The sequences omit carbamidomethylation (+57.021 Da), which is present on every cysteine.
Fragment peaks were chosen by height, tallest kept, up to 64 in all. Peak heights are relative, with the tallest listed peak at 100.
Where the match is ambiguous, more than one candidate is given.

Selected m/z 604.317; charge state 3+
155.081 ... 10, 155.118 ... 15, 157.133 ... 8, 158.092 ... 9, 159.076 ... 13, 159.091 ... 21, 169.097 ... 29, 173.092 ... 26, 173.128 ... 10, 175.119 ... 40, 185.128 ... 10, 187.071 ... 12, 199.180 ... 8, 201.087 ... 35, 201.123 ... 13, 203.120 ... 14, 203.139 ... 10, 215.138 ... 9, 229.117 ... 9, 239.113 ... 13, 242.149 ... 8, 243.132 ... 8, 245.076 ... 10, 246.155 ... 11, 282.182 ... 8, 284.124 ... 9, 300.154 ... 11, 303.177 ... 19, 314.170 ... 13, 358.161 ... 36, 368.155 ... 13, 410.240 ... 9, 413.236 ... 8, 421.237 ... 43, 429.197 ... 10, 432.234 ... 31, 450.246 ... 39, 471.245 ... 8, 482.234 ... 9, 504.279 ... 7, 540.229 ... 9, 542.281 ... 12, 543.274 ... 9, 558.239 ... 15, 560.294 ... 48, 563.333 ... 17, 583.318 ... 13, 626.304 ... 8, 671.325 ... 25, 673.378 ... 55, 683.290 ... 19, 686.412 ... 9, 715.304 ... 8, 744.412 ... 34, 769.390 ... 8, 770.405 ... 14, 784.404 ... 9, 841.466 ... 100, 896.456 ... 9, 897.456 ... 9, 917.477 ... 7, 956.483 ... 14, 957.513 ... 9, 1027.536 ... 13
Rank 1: AEIEDLLADPALQWAR (confidence 99%)
Modifications: none | Formula: C81H127N21O26 | Calculated mass: 1809.9261 Da | Share of listed intensity explained: 71% | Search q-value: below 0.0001 | Source protein: DNA topoisomerase 4 subunit A (parC, Q5LVH5) | Species: Ruegeria pomeroyi | Stretches of unproven order: A1-E2, E4-D5
Peak labels:
157.133,int LA-CO
158.092,y1-NH3
159.076,int AD-CO
159.091,immonium W
169.097,int PA
173.092,a2
175.119,y1
185.128,int LA
187.071,int AD
201.087,b2
201.123,int DL-CO
215.138,int EI-CO
229.117,int DL
242.149,int LQ
243.132,int EI
245.076,int ED
246.155,y2
282.182,int PAL
284.124,int ADP
300.154,int LAD
314.170,b3
358.161,int IED
410.240,int PALQ
413.236,int DLLA
421.237,y7²⁺
432.234,y3
471.245,int IEDL
540.229,b5-H2O
542.281,y4-H2O
558.239,b5
560.294,y4
671.325,b6
673.378,y5
744.412,y6
784.404,b7
841.466,y7
956.483,y8
1027.536,y9

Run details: Organisms in this study: Alteromonas macleodii and Ruegeria pomeroyi DSS-3. Sample details: strain: DSS-3; material: cells; medium: acetate. For digestion, trypsin was used. For these measurements the instrument was Orbitrap Fusion.